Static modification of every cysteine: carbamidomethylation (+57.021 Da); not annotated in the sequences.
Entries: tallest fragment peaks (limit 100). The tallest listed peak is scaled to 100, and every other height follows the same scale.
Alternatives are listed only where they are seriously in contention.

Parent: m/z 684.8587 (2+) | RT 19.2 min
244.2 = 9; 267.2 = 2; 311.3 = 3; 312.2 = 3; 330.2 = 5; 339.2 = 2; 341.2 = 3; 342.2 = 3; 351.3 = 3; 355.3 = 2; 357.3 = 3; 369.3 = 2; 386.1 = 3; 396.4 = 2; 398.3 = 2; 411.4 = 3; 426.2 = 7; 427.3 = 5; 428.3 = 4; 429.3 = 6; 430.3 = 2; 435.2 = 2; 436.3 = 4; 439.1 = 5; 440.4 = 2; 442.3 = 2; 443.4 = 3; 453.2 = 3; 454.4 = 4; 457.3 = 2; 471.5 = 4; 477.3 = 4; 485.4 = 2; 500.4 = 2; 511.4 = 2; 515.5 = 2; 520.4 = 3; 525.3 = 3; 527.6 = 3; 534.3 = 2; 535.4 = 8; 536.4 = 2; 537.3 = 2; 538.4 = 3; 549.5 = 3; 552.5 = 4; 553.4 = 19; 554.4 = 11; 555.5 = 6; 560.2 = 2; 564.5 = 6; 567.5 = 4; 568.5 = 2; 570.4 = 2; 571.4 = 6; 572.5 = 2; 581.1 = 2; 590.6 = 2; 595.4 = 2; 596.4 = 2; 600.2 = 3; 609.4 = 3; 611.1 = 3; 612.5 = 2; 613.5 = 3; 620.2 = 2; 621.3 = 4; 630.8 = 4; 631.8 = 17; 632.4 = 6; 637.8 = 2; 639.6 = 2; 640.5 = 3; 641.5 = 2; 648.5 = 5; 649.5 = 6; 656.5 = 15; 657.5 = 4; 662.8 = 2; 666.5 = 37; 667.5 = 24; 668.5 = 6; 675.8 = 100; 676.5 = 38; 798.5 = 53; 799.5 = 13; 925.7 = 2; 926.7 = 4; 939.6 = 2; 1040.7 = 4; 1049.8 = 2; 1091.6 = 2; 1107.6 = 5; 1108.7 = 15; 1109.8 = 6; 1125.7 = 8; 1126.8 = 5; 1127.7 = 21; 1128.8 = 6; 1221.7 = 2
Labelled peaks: y2 at 244.2, y3 at 357.3, y4 at 471.5, y7 at 798.5, y8 at 926.7, y10 at 1040.7, y11 at 1127.7, b5 at 443.4, b6 at 571.4, b7 at 668.5, b11 at 1125.7, y4-NH3 at 454.4, b3-H2O at 311.3, b4-NH3 at 369.3, b5-NH3 at 426.2, b6-H2O at 553.4, b11-H2O at 1107.6, b11-NH3 at 1108.7, a7 at 640.5, parent-H2O²⁺ at 675.8, b6 M+1 at 572.5, y7 M+1 at 799.5, b11 M+1 at 1126.8, y11 M+1 at 1128.8
Call: QISGGQPTENIPK (prob. 99%)
PTMs: none
Monoisotopic mass: 1367.7045 Da
Intensity explained: 47%
Bond coverage: 8 of 12
From protein: Uncharacterized oxidoreductase YhxD (yhxD, P40398)
Residues: 239-251
Specificity: one end was not made by the enzyme
Order taken from the database: Q1-I2, T8-E9, P12-K13

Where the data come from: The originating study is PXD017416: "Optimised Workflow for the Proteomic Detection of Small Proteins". Origin (species): Bacillus subtilis subsp. subtilis str. 168. Sample conditions: strain: 168 trp+; material: cells (intracellular proteins); extract: Lys-C digest; method: LTQ Orbitrap Elite, CID. Tandem mass spectra were obtained by CID. Fragments were measured at unit resolution, so match them within 0.5 m/z.